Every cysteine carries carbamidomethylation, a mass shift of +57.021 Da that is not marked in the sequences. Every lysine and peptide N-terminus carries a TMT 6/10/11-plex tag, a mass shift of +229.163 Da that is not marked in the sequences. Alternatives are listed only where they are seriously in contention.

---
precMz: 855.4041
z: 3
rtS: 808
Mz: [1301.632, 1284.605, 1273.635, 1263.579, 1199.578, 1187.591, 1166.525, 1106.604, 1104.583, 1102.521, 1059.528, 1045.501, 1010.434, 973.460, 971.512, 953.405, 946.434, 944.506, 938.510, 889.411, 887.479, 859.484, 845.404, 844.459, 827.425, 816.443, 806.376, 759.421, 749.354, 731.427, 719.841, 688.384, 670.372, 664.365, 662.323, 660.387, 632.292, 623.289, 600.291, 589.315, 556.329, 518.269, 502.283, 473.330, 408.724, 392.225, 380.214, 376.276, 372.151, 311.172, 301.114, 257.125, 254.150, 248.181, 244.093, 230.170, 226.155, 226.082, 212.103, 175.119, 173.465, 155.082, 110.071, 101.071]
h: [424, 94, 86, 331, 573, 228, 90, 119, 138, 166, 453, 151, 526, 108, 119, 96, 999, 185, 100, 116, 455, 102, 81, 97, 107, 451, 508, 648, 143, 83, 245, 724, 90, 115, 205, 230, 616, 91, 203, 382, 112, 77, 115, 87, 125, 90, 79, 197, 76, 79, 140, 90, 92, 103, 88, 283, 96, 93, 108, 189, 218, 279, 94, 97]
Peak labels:
| m/z | ion |
|---|---|
| 101.071 | immonium Q |
| 155.082 | internal PG |
| 175.119 | y1 |
| 212.103 | internal NP |
| 230.170 | tag ion |
| 244.093 | internal DQ |
| 254.150 | internal PGV |
| 257.125 | internal QQ |
| 301.114 | internal GDQ |
| 311.172 | internal PGVG |
| 372.151 | internal AGDQ |
| 502.283 | b3 |
| 518.269 | y4 |
| 589.315 | b4 |
| 600.291 | y13-CH4SO^2 |
| 623.289 | y13-H2O^2 |
| 632.292 | y13^2 |
| 660.387 | a5 |
| 662.323 | y6 |
| 670.372 | b5-H2O |
| 688.384 | b5 |
| 731.427 | a6 |
| 749.354 | y7 |
| 759.421 | b6 |
| 806.376 | y8 |
| 816.443 | b7 |
| 859.484 | a8 |
| 887.479 | b8 |
| 889.411 | y9-CH4SO |
| 944.506 | b9 |
| 946.434 | y10-CH4SO |
| 953.405 | y9 |
| 1010.434 | y10 |
| 1045.501 | y11-CH4SO |
| 1059.528 | b10 |
| 1102.521 | y12-CH4SO |
| 1166.525 | y12 |
| 1187.591 | b11 |
| 1199.578 | y13-CH4SO |
| 1263.579 | y13 |
| 1273.635 | a12 |
| 1284.605 | b12-NH3 |
| 1301.632 | b12 |
Interpretation: TGNSVAGAGDQNPGVGM(+15.99)GSGSSQQR 99%
Modifications: oxidation on M17; Molecular formula: C97[13C]4H167N34[15N]O41S; Mass error: +0.8 ppm; Share of listed intensity explained: 82%; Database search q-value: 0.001; Source protein: Uncharacterized protein (CTHT_0009510, G0S0C3); Protein positions: 285-309; Taxon: Chaetomium thermophilum

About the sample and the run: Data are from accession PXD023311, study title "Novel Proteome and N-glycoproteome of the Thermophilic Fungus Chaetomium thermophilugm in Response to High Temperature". In terms of species, the sample is from Thermochaetoides thermophila. Experimental condition: strain: CGMCC 3.17990; material: mycelium; medium: CCM medium; time: 3 days growth; temperature: 30, 50 and 55 °C mixed in one TMT set; fraction: 4. The peptides result from digestion with trypsin. The instrument was Q Exactive Plus, and the fragmentation method was HCD.